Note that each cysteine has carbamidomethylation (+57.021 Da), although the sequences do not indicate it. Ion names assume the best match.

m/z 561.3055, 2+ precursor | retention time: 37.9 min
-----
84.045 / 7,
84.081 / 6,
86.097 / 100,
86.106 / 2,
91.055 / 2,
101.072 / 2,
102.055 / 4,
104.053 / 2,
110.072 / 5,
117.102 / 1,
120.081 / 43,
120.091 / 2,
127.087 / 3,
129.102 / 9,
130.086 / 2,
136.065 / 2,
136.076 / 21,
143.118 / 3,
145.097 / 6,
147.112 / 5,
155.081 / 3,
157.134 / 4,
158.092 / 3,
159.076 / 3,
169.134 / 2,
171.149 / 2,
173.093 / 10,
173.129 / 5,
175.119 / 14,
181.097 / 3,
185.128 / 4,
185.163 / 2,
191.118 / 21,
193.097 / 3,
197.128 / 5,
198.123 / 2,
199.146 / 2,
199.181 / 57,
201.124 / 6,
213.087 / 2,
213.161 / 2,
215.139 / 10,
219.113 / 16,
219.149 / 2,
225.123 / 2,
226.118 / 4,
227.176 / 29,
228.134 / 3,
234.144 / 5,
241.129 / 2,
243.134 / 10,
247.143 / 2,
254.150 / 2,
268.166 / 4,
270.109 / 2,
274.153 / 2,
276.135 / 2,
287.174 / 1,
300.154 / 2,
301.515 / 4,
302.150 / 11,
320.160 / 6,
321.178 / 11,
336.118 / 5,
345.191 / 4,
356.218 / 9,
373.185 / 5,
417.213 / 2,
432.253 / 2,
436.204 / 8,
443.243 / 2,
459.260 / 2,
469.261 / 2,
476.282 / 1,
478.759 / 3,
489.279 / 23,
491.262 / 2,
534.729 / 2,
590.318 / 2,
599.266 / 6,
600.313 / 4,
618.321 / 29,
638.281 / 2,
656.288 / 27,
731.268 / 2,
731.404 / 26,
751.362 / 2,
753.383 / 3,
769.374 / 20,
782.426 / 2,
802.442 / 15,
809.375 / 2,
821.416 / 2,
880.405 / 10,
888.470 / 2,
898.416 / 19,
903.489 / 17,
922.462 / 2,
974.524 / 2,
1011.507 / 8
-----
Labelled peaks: 175.119 -> y1 | 432.253 -> y4 | 489.279 -> y5 | 618.321 -> y6 | 731.404 -> y7 | 802.442 -> y8 | 903.489 -> y9 | 974.524 -> y10 | 219.113 -> b2 | 320.160 -> b3 | 158.092 -> y1-17 | 600.313 -> y6-18 | 443.243 -> y9-18^2 | 478.759 -> y10-18^2 | 302.150 -> b3-18 | 373.185 -> b4-18 | 191.118 -> a2 | 145.097 -> int. AT-28 | 155.081 -> int. AT-18 | 157.134 -> int. AL-28 | 173.093 -> int. AT | 185.128 -> int. AL | 215.139 -> int. LE-28 | 225.123 -> int. LE-18 | 243.134 -> int. LE | 300.154 -> int. LEG | 84.045 -> Imm-E-18 | 86.097 -> Imm-L/I | 102.055 -> Imm-E | 120.081 -> Imm-F
Call: FATALEGSGLR
Probability correct: 0.90
Modified residues: none | Formula: C49H80N14O16 | Error: +7.8 ppm | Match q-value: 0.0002 | Measured neutral mass: 1120.596 Da | Residues whose order the peaks leave open: S8-L10

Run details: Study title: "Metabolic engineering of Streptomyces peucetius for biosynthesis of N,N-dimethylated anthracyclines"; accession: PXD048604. Organism of origin: Streptomyces peucetius subsp. caesius. Peptides were produced with trypsin as the protease. Instrument: Q Exactive HF; fragmentation: HCD.